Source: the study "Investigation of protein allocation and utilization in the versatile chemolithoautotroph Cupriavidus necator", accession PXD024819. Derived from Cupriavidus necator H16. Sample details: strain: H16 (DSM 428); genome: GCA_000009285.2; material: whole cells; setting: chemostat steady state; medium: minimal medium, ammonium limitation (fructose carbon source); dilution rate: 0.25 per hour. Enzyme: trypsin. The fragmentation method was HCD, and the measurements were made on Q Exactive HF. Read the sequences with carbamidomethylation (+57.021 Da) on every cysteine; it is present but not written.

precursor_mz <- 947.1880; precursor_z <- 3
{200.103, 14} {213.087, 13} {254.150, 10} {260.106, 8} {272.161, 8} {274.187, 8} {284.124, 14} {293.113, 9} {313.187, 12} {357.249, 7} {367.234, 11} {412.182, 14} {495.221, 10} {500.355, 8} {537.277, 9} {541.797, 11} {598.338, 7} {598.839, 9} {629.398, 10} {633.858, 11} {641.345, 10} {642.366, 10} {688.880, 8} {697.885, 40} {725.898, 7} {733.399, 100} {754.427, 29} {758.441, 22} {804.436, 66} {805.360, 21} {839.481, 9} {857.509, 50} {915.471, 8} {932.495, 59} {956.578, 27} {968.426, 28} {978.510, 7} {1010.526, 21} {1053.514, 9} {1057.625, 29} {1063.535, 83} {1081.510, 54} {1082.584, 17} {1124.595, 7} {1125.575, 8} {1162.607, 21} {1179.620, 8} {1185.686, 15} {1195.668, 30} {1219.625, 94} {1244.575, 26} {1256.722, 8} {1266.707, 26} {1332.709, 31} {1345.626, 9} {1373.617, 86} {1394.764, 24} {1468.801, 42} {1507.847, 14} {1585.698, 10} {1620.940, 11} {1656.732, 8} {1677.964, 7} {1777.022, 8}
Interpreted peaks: 537.277: y5; 733.399: y7; 804.436: y8; 932.495: y9; 1063.535: y10; 1162.607: y11; 1219.625: y12; 1332.709: y13; 272.161: b3; 1082.584: b10; 541.797: b10++; 1195.668: b11; 598.338: b11++; 1266.707: b12; 633.858: b12++; 1394.764: b13; 697.885: b13++; 1507.847: b14; 754.427: b14++; 1620.940: b15; 1677.964: b16; 839.481: b16++; 1777.022: b17; 915.471: y9-NH3; 254.150: b3-H2O; 367.234: b4-H2O; 688.880: b13-H2O++; 200.103: int. AQ; 260.106: int. MQ; 313.187: int. IAQ; 598.839: b11++ M+1
Candidate peptides:
1) LASIPSRDELIAQLLGVMQAPVSGFAR [50%]
2) LASIPSRDELLAQLLGVMQAPVSGFAR [50%]
Observed mass: 2838.542 Da